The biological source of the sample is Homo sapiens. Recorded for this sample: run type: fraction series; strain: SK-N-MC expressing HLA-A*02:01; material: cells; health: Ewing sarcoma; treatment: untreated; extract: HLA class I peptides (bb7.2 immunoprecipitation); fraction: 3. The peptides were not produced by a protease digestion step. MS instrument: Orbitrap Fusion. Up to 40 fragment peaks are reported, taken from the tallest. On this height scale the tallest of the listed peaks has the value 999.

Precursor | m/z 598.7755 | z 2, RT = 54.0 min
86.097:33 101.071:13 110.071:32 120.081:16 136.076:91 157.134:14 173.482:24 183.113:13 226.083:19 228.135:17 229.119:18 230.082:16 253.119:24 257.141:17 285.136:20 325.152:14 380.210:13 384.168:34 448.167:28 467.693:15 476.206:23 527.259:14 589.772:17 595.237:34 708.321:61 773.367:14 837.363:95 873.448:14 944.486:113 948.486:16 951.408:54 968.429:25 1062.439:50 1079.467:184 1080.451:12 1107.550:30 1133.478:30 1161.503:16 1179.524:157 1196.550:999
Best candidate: YM[+15.9949]HFLENQV
ID confidence: 99%
Other possibilities: none found
Mods: oxidation on M2; Backbone bonds with an ion: 6 of 8; Source protein: DENN domain-containing protein 11 (DENND11, A4D1U4); Species: Homo sapiens; Observed mass: 1195.536 Da; Order not shown by the fragments: Y1-H3
Peaks accounted for: 86.097 = L/I immonium | 101.071 = Q immonium | 110.071 = H immonium | 120.081 = F immonium | 136.076 = Y immonium | 228.135 = y(2)-H2O | 229.119 = y(2)-NH3 | 384.168 = b(3)-CH4SO | 448.167 = b(3) | 467.693 = b(7)-NH3++ | 476.206 = b(7)++ | 589.772 = prec-H2O++ | 595.237 = b(4) | 708.321 = b(5) | 773.367 = b(6)-CH4SO | 837.363 = b(6) | 951.408 = b(7) | 1062.439 = b(8)-NH3 | 1079.467 = b(8) | 1196.550 = prec